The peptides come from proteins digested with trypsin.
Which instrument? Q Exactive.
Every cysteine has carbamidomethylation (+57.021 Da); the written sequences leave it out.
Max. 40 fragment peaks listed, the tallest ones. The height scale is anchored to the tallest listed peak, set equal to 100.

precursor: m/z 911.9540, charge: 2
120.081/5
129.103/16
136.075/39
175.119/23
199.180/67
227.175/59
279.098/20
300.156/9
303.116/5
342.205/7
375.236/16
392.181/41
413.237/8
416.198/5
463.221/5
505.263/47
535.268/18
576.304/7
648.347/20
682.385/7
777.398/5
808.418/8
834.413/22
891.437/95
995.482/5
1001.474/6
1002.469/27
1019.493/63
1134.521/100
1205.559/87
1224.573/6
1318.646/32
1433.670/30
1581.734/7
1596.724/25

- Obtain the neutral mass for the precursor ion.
  Neutral mass: 1821.893 Da; formula: (m/z − 1.00728) × 2.

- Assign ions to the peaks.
  imm(Y): 136.075
y1: 175.119
a2: 199.180
b2: 227.175
internal YD: 279.098
internal DLA: 300.156
y3: 375.236
internal IYD: 392.181
internal YDLA: 463.221
b4: 505.263
y4: 535.268
y5: 648.347
y6: 777.398
y7: 834.413
y8: 891.437
y9-H2O: 1001.474
y9-NH3: 1002.469
y9: 1019.493
y10: 1134.521
y11: 1205.559
y12: 1318.646
y13: 1433.670
y14: 1596.724

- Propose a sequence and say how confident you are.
  LIYDLADQGGELCSLR (firm, 99%)

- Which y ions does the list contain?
  y1, y3, y4, y5, y6, y7, y8, y9, y10, y11, y12, y13 and y14.